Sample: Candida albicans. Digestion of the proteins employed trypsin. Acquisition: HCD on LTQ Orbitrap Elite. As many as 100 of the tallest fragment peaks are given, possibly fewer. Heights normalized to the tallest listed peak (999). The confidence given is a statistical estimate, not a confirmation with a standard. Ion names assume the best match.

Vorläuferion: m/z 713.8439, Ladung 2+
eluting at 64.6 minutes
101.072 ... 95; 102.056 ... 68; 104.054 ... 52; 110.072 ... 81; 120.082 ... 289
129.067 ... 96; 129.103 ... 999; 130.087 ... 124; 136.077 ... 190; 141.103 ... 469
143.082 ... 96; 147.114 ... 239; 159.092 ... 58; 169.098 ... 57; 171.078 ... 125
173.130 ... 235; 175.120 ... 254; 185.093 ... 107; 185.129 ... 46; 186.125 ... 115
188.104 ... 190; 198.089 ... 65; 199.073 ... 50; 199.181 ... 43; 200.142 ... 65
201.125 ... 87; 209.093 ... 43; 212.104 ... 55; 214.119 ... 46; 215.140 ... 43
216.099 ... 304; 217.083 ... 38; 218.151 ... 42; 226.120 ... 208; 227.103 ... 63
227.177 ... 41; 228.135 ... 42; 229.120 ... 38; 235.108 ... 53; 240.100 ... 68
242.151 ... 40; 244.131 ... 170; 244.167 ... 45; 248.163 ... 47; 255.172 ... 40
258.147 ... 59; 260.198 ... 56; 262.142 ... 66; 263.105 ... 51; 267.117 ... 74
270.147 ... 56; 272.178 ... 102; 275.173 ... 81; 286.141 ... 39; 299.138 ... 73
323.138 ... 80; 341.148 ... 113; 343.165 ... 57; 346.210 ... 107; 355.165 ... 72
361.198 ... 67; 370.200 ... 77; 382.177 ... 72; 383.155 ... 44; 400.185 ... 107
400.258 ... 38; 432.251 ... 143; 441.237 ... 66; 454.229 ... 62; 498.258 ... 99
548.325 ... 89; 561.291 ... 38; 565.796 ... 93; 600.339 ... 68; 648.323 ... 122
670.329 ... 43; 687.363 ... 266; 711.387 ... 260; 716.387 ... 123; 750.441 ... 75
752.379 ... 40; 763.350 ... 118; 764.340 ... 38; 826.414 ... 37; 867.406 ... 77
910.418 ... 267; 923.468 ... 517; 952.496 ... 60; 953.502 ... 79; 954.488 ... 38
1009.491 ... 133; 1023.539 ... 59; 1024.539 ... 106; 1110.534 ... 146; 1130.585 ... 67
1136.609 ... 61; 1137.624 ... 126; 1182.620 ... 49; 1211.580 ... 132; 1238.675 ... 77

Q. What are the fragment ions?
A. 147.114 is y1 +K, 262.142 is y2 +D, 432.251 is y4 +GL, 561.291 is y5 +E, 648.323 is y6 +S, 763.350 is y7 +D, 382.177 is y7++, 910.418 is y8 +F, 1009.491 is y9 +V, 1110.534 is y10 +T, 1211.580 is y11 +T, 216.099 is b2 +NT, 129.103 is y1-H2O, 130.087 is y1-NH3, 244.131 is y2-H2O, 198.089 is b2-H2O, 199.073 is b2-NH3, 299.138 is b3-H2O, 400.185 is b4-H2O, 188.104 is a2, 286.141 is internal-GLD, 102.056 is E immonium, 120.082 is F immonium

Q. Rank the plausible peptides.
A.
1. NTTTVFDSEGLDK [confident]